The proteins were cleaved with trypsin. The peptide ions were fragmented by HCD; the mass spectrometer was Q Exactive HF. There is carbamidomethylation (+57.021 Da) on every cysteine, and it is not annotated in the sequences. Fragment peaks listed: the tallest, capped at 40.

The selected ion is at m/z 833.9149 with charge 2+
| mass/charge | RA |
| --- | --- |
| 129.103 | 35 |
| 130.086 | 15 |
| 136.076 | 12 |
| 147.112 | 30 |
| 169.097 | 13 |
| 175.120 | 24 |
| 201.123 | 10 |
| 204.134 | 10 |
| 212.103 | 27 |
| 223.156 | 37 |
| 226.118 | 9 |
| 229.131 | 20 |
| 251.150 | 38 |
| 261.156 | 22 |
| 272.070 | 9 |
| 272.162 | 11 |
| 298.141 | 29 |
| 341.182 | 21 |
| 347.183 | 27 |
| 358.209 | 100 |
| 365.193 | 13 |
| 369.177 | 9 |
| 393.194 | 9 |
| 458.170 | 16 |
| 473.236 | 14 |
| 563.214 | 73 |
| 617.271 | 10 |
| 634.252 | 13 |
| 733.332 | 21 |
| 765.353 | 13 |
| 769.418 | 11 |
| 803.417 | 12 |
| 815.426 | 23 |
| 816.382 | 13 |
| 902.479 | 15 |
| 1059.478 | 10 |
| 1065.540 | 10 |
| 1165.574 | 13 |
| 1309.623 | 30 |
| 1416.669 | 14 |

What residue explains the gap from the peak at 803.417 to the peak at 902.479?
The distance between the peaks is 99.062, which fits the residue mass of valine (V), 99.068.

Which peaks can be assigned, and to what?
| m/z | ion |
|---|---|
| 358.209 | y3 |
| 251.150 | b2 |
| 223.156 | a2 |
| 129.103 | y1-H2O |
| 147.112 | y1 |
| 1309.623 | b11 |
| 347.183 | b3-H2O |
| 212.103 | internal-PN |
| 261.156 | y2 |
| 341.182 | y3-NH3 |
| 902.479 | b8 |
| 130.086 | y1-NH3 |
| 1416.669 | y12 |
| 473.236 | y4 |
| 365.193 | b3 |
| 1165.574 | y10 |
| 136.076 | Imm-Y |
| 803.417 | b7 |
| 1065.540 | b9 |

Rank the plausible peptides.
HLNHSTIVYEDPNK - very high